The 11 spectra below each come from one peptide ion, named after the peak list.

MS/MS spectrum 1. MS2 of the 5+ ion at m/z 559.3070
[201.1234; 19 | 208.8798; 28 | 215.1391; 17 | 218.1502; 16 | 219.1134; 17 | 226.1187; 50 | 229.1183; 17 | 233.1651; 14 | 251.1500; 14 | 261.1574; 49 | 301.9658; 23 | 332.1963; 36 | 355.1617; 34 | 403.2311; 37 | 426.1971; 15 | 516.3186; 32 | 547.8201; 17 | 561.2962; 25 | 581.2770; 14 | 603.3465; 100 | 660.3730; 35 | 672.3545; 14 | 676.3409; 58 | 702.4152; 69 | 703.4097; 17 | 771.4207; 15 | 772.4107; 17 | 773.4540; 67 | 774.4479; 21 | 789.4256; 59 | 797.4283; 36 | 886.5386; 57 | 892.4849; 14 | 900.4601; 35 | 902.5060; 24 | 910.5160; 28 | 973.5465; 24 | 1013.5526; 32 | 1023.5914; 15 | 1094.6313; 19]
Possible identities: {"MKQIGNVELPQEAFLAILHVGKDNK": "99%"}
Formula: C125H206N34O36S | Calculated mass: 2791.5055 Da | Share of listed intensity explained: 35%
Assigned peaks:
b4++ 251.15
y2+ 261.16
int AFL 332.20
int PQE 355.16
int PQEA 426.20
y10++ 547.82
y5+ 561.30
y6+ 660.37
b6+ 672.35
b7+ 771.42
y7+ 797.43
y8-H2O+ 892.48
b8+ 900.46
y8+ 910.52
b9+ 1013.55
y9+ 1023.59
y10+ 1094.63

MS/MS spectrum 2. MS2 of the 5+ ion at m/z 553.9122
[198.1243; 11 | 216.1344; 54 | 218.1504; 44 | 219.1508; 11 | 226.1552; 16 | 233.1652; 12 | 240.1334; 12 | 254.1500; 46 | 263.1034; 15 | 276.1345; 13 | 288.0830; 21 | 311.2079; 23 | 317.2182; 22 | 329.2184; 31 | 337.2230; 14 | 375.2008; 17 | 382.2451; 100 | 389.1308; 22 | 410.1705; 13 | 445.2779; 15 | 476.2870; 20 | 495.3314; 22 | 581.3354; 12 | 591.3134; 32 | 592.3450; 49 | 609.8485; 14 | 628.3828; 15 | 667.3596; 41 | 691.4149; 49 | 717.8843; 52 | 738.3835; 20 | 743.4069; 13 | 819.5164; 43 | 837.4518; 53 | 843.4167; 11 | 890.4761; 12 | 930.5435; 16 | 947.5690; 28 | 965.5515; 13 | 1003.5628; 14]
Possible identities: {"SKIFDFVKPGVITGDDVQKVFQVAK": "99%"}
Formula: C129H205N31O36 | Calculated mass: 2764.5164 Da | Share of listed intensity explained: 87%
Assigned peaks:
b2-H2O+ 198.12
b2+ 216.13
y2+ 218.15
int KP 226.16
int PGV 254.15
int FD 263.10
int FQ 276.13
int GDD 288.08
b3-H2O+ 311.21
y3+ 317.22
b3+ 329.22
int VFQ 375.20
int VKPG 382.25
int TGDD 389.13
int FDF 410.17
y4+ 445.28
b4+ 476.29
y10++ 581.34
b5+ 591.31
y5+ 592.35
b11++ 609.85
y12++ 667.36
y6+ 691.41
y13++ 717.88
b6+ 738.38
y7+ 819.52
b7+ 837.45
y8-NH3+ 930.54
y8+ 947.57
b8+ 965.55

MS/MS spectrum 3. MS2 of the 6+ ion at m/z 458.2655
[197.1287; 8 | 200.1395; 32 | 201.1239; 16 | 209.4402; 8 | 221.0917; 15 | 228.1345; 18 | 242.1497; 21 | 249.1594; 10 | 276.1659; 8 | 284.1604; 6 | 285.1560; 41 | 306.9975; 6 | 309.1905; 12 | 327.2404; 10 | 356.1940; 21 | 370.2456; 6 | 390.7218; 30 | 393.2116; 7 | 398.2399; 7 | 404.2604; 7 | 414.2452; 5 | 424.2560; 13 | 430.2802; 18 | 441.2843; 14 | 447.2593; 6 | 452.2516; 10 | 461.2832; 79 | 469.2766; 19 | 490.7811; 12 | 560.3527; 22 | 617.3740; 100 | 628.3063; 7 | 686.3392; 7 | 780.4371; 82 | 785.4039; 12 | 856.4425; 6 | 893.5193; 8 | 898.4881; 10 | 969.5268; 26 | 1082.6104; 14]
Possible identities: {"IAGINIPDHKHAVIALTSIYGVGKTR": "90%"}
Formula: C124H206N36O34 | Calculated mass: 2743.5497 Da | Share of listed intensity explained: 77%
Assigned peaks:
int IN-CO 200.14
int SI 201.12
int YG 221.09
int IN 228.13
b3+ 242.15
y2+ 276.17
int GIN 285.16
y6++ 309.19
int AGIN 356.19
y7++ 390.72
int GINI 398.24
y3+ 404.26
a5+ 441.28
y8++ 447.26
b5-NH3+ 452.25
y4+ 461.28
b5+ 469.28
y9++ 490.78
y5+ 560.35
y6+ 617.37
int PDHKHA 686.34
y7+ 780.44
y8+ 893.52

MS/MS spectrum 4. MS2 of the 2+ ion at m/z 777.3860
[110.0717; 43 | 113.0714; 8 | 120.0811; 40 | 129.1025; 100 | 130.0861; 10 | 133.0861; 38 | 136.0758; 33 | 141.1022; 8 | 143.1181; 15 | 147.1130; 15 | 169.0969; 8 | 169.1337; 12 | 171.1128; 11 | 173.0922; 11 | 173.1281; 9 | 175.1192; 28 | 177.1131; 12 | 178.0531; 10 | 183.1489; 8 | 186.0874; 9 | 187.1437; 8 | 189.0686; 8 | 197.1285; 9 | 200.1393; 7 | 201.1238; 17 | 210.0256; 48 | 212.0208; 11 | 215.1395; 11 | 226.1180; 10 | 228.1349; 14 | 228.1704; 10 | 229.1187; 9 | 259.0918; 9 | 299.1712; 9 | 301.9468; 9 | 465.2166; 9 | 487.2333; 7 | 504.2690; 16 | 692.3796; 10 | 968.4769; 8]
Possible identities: {"GMINAVSFMVKVEE": "90%"}
Formula: C68H112N16O21S2 | Calculated mass: 1552.7629 Da | Share of listed intensity explained: 13%
Assigned peaks:
imm F 120.08
b2+ 189.07
y2-H2O+ 259.09
b5+ 487.23
y4+ 504.27
y8+ 968.48

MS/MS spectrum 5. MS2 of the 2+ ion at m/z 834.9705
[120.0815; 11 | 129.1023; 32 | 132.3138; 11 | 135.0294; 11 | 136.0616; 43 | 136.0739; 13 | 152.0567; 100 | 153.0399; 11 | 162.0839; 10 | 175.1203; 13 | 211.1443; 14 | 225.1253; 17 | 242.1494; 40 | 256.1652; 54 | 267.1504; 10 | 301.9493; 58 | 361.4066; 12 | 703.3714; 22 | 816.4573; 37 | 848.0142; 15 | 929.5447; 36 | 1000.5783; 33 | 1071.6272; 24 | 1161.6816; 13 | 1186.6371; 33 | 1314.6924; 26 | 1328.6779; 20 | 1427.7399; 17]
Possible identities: {"GVVVQDAALLESGAAIR": "99%"}
Formula: C72H125N21O24 | Calculated mass: 1667.9206 Da | Share of listed intensity explained: 42%
Assigned peaks:
a2+ 129.10
y1+ 175.12
b3+ 256.17
y7+ 703.37
y8+ 816.46
y9+ 929.54
y10+ 1000.58
y11+ 1071.63
y12+ 1186.64
y13+ 1314.69

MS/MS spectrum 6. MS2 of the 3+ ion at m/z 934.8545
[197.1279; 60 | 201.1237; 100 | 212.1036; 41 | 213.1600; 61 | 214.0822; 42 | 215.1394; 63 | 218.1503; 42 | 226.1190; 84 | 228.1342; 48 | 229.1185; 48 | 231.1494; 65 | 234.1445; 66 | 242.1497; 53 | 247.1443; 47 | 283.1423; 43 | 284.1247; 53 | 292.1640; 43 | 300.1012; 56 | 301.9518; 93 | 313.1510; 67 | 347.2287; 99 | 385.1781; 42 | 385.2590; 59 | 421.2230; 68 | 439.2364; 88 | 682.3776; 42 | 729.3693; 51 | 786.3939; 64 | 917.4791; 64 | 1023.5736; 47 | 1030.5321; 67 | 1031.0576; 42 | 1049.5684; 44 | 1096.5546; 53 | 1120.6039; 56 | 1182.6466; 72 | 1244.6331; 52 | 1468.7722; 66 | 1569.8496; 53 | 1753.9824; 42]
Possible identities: {"KYFPDATILALTTNEKTAHQLVLSK": "90%"}
Formula: C128H208N32O38 | Calculated mass: 2801.5327 Da | Share of listed intensity explained: 32%
Assigned peaks:
y4-NH3++ 215.14
y2+ 234.14
int PDA 284.12
b2+ 292.16
y3+ 347.23
b3-H2O+ 421.22
b3+ 439.24
b9+ 1049.57
b10+ 1120.60
y22++ 1182.65
y14+ 1569.85
y16+ 1753.98

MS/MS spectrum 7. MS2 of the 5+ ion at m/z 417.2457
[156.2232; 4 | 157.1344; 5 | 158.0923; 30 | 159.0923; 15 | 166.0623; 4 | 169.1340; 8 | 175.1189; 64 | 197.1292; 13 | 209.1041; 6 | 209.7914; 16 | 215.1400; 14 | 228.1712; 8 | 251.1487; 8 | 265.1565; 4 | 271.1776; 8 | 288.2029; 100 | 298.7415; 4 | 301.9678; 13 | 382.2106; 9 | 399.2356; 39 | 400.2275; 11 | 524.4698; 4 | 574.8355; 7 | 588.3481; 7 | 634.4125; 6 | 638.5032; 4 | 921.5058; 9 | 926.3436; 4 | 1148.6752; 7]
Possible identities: {"VKGVIHWVSAAHALPVEIR": "90%"}
Formula: C97H156N28O23 | Calculated mass: 2081.1898 Da | Share of listed intensity explained: 74%
Assigned peaks:
y1-NH3+ 158.09
imm W 159.09
int PV-CO 169.13
y1+ 175.12
int PV 197.13
int AH 209.10
b2+ 228.17
int IH 251.15
y2-NH3+ 271.18
y2+ 288.20
y3-H2O+ 399.24
b11++ 574.84
b6+ 634.41
b11+ 1148.68

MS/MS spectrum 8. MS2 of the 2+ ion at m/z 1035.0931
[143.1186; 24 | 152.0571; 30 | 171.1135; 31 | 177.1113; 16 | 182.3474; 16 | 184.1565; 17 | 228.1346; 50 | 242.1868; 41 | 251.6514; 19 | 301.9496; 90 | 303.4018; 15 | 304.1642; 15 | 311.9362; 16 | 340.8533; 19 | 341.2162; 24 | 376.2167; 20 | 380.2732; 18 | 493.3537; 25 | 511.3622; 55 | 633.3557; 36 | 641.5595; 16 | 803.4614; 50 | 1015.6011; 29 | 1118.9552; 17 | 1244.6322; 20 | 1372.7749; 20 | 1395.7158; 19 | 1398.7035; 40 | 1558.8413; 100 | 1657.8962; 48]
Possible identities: {"GIIKVGEEVEIVGIKETQK": "90%"}
Formula: C92H161N23O30 | Calculated mass: 2068.1780 Da | Share of listed intensity explained: 51%
Assigned peaks:
a2+ 143.12
b2+ 171.11
int IK 242.19
y3+ 376.22
b5-H2O+ 493.35
b5+ 511.36
y5+ 633.36
y7+ 803.46
y9+ 1015.60
y12+ 1372.77
y14+ 1558.84
y15+ 1657.90

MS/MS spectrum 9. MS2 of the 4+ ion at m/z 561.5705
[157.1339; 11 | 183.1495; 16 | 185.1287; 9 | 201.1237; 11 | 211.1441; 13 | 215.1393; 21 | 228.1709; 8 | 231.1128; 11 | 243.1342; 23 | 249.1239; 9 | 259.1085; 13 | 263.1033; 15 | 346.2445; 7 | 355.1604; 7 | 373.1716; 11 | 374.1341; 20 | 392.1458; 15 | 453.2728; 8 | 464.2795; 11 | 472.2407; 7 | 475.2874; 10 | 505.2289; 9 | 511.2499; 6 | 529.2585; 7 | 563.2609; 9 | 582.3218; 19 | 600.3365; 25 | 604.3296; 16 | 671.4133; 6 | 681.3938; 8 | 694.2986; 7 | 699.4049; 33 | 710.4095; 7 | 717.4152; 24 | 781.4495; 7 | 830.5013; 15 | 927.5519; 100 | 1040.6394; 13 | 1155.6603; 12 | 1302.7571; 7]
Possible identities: {"VKVGDTVIEFDLPLLEEKAK": "99%"}
Formula: C103H171N23O32 | Calculated mass: 2242.2461 Da | Share of listed intensity explained: 75%
Assigned peaks:
y2-NH3+ 201.12
b2-NH3+ 211.14
int IE-CO 215.14
b2+ 228.17
int IE 243.13
int FD 263.10
y3+ 346.24
int VGDT 373.17
int EFD-H2O 374.13
int EFD 392.15
int PLLE 453.27
y8++ 464.28
y4+ 475.29
int IEFD 505.23
b6+ 600.34
y5+ 604.33
a7+ 671.41
b7-H2O+ 681.39
b7+ 699.40
int PLLEEK 710.41
y6+ 717.42
y7+ 830.50
y8+ 927.55
y9+ 1040.64
y10+ 1155.66

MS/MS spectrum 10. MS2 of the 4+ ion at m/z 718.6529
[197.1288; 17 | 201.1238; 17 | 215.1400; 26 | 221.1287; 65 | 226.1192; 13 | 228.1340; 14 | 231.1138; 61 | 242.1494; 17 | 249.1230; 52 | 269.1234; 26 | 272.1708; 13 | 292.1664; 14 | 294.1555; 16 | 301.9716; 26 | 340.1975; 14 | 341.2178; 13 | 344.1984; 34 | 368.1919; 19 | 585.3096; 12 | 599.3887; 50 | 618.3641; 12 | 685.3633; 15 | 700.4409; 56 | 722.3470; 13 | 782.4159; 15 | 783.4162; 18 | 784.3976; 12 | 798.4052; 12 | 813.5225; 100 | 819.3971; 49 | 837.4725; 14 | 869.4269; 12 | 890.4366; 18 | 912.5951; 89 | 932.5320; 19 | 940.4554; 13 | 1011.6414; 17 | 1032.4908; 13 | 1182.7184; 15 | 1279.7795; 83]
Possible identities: {"FTIAASFGNVHGVYKPGNVVLTPTILR": "90%"}
Formula: C134H211N35O35 | Calculated mass: 2870.5807 Da | Share of listed intensity explained: 69%
Assigned peaks:
int TI-H2O 197.13
int TI 215.14
a2+ 221.13
b2-H2O+ 231.11
b2+ 249.12
int PGN 269.12
int YK 292.17
int VHG 294.16
b3-H2O+ 344.20
int PGNV 368.19
y5+ 599.39
y6+ 700.44
y7+ 813.52
y24+++ 837.47
y8+ 912.60
y17++ 932.53
y9+ 1011.64
y11+ 1182.72
y12+ 1279.78

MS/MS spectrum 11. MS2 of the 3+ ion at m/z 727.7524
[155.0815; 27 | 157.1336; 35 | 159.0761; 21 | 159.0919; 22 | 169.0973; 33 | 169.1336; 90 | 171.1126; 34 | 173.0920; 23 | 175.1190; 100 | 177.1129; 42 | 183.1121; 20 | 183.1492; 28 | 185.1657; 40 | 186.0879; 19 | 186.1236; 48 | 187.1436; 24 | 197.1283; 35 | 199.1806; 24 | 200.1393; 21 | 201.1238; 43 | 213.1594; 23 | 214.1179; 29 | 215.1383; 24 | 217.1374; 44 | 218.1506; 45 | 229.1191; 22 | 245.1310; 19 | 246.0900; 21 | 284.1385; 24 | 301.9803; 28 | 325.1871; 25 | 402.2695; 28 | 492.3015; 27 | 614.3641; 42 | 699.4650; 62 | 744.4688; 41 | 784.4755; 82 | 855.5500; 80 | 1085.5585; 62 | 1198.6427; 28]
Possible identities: {"TRVSLGLKQLGEDPWVAIAK": "90%"}
Formula: C99H165N27O28 | Calculated mass: 2180.2317 Da | Share of listed intensity explained: 34%
Assigned peaks:
imm W 159.09
y2-H2O+ 200.14
y2-NH3+ 201.12
b4-NH3++ 214.12
y2+ 218.15
y4+ 402.27
b9++ 492.30
b6+ 614.36
y7+ 784.48
b8+ 855.55
y10+ 1085.56
y11+ 1198.64

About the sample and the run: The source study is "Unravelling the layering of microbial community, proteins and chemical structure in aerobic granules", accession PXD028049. Digestion: trypsin. The spectra were recorded on Q Exactive HF.